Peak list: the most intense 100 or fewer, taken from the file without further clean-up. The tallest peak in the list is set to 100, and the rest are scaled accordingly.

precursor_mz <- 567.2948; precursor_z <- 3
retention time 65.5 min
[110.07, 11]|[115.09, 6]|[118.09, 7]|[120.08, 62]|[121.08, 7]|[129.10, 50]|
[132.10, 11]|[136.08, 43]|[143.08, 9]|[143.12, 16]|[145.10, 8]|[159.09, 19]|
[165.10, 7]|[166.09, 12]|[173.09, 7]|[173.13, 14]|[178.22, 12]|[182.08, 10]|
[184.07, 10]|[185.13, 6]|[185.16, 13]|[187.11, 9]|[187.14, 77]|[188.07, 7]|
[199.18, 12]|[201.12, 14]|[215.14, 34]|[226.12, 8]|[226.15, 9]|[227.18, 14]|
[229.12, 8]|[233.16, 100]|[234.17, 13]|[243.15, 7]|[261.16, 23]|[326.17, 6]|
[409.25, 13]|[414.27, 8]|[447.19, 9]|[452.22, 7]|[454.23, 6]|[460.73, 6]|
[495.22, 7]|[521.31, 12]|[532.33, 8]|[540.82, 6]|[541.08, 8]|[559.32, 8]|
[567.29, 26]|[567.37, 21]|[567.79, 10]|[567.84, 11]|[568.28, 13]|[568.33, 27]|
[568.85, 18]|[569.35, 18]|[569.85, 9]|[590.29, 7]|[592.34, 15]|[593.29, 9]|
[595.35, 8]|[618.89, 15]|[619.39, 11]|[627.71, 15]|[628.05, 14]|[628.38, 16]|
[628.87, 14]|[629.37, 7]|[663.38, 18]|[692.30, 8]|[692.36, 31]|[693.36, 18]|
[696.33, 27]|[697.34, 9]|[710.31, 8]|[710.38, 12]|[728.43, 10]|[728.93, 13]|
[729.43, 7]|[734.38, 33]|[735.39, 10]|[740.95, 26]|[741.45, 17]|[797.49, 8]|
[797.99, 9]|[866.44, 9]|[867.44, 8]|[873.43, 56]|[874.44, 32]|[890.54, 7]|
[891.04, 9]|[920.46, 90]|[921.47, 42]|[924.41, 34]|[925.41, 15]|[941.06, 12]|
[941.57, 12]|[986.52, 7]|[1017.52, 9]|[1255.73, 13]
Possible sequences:
  EEHVQSVDIAAFNKI (confidence 99%)
Molecular formula: C75H118N20O25
Monoisotopic mass: 1698.8577 Da
Bonds covered: 7 of 14
From protein: Elongation factor 1-delta (EEF1D, P29692)
Position in protein: 267-281
Organism: Homo sapiens
Order taken from the database: E1-V4, Q5-S6, V7-D8, F12-K14
Ion assignments:
120.08	immonium F
924.41	b(8)
261.16	y(4)++
663.38	y(6)
925.41	b(8) iso1
592.34	y(5)
521.31	y(4)
110.07	immonium H
132.10	y(1)
710.31	b(6)
692.30	b(6)-H2O
590.29	b(11)++
121.08	immonium F iso1
495.22	b(4)

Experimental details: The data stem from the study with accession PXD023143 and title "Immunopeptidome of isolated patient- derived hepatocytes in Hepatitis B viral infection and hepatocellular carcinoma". Sample origin: Homo sapiens. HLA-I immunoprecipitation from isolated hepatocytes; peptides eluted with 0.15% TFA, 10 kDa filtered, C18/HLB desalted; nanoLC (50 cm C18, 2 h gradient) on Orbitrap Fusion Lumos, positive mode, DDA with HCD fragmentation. Measurement was carried out with no protease digestion. Run on Orbitrap Fusion Lumos, fragmented with HCD.